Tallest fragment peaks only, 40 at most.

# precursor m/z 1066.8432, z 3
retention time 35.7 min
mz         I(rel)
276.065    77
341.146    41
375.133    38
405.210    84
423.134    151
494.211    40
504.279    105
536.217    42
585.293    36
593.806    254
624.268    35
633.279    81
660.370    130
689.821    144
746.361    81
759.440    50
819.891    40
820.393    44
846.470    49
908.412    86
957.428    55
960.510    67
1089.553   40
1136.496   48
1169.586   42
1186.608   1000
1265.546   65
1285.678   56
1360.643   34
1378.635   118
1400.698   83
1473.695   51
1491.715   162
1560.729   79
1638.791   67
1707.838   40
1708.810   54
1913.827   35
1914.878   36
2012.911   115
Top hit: EIDGQVHEPMELLFC[Carbamidomethyl]DVPENSVGVVTER (prob. 0.99)
PTMs: carbamidomethylation on C15
Precursor error: +2.1 ppm
Matched intensity: 95%
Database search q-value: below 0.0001
Protein match: Large ribosomal subunit assembly factor BipA (typA, Q1D6Z7)
Position in protein: 393-420
Measured neutral mass: 3197.508 Da
Residues the ladder does not order: E1-E8, P9-M10, G23-V24, T26-R28
Annotation:
| m/z | ion |
|---|---|
| 405.210 | y3 |
| 504.279 | y4 |
| 660.370 | y6 |
| 759.440 | y7 |
| 846.470 | y8 |
| 960.510 | y9 |
| 1089.553 | y10 |
| 1186.608 | y11 |
| 593.806 | y11^2+ |
| 1285.678 | y12 |
| 1400.698 | y13 |
| 1560.729 | y14 |
| 908.412 | b8 |
| 1136.496 | b10 |
| 1265.546 | b11 |
| 633.279 | b11^2+ |
| 1378.635 | b12 |
| 689.821 | b12^2+ |
| 1491.715 | b13 |
| 746.361 | b13^2+ |
| 1638.791 | b14 |
| 819.891 | b14^2+ |
| 1913.827 | b16 |
| 957.428 | b16^2+ |
| 2012.911 | b17 |
| 1169.586 | y11-NH3 |
| 585.293 | y11-NH3^2+ |
| 624.268 | b11-H2O^2+ |
| 1473.695 | b13-H2O |
| 276.065 | internal C[Carbamidomethyl]D |
| 341.146 | internal PEN |
| 375.133 | internal C[Carbamidomethyl]DV |
| 423.134 | internal FC[Carbamidomethyl]D |
| 536.217 | internal LFC[Carbamidomethyl]D |
| 820.393 | b14^2+ isotope |

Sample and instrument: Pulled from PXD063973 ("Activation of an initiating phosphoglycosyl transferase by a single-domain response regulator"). The specimen is from Myxococcus xanthus DK 1622. The peptides result from digestion with trypsin. Acquisition: HCD on Orbitrap Exploris 480.